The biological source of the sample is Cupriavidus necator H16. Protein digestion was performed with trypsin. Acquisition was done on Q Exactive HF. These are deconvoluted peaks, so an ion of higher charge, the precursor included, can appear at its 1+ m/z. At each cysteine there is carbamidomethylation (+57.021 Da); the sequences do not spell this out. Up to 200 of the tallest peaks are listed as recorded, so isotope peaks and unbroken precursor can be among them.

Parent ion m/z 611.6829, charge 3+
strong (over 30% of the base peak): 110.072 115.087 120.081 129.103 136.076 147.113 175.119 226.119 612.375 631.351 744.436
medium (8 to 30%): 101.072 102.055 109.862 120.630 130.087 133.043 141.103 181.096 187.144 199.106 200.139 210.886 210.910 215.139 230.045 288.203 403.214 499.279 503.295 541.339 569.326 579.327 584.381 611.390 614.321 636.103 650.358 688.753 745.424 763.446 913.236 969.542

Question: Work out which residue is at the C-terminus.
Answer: Arginine (R).

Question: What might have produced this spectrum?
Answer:
- LSQHLALTPQLQQSIR, 0.99

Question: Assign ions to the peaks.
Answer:
175.12  y1 +R
288.20  y2 +I
503.30  y4 +QS
631.35  y5 +Q
744.44  y6 +L
969.54  y8 +PQ
579.33  b5
650.36  b6 +A
763.45  b7 +L
614.32  y5-NH3
745.42  b7-H2O
101.07  immonium Q
110.07  immonium H

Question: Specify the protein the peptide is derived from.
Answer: RNA polymerase sigma-54 factor (rpoN, P28615), residues 9 to 24.